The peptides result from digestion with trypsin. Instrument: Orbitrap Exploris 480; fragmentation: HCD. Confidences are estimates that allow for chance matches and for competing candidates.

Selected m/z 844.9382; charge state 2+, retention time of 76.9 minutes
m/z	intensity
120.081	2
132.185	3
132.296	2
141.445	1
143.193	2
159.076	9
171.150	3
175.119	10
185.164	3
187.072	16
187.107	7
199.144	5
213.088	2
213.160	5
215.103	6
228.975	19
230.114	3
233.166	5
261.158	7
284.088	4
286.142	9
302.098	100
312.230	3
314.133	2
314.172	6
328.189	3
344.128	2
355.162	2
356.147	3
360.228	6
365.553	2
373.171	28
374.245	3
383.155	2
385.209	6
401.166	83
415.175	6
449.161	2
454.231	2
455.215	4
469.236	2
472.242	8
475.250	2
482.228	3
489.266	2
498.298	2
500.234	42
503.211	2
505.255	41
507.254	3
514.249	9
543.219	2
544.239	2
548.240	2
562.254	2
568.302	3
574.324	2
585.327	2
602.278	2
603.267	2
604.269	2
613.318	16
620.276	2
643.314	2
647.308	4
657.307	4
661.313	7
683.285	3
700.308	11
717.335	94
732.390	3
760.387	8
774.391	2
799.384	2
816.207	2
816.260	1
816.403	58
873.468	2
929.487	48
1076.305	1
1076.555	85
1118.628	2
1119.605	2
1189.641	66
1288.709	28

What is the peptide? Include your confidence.
DADVVIFLVPDMAQR [very high, 99%]

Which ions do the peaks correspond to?
mz,ion
175.119,y(1)
505.255,y(4)
620.276,y(5)
717.335,y(6)
816.403,y(7)
929.487,y(8)
1076.555,y(9)
1189.641,y(10)
1288.709,y(11)
187.072,b(2)
302.098,b(3)
401.166,b(4)
500.234,b(5)
613.318,b(6)
760.387,b(7)
873.468,b(8)
700.308,y(6)-NH3
284.088,b(3)-H2O
383.155,b(4)-H2O
482.228,b(5)-H2O
159.076,a(2)
373.171,a(4)
472.242,a(5)
585.327,a(6)
732.390,a(7)
171.150,int VV-CO
185.164,int VI-CO
187.107,int DV-CO
199.144,int VV
213.088,int PD
213.160,int VI
215.103,int DV
233.166,int IF-CO
261.158,int IF
286.142,int ADV
312.230,int VVI
314.172,int DVV
344.128,int PDM
360.228,int VIF
374.245,int IFL
385.209,int ADVV
543.219,int PDMAQ
120.081,Imm-F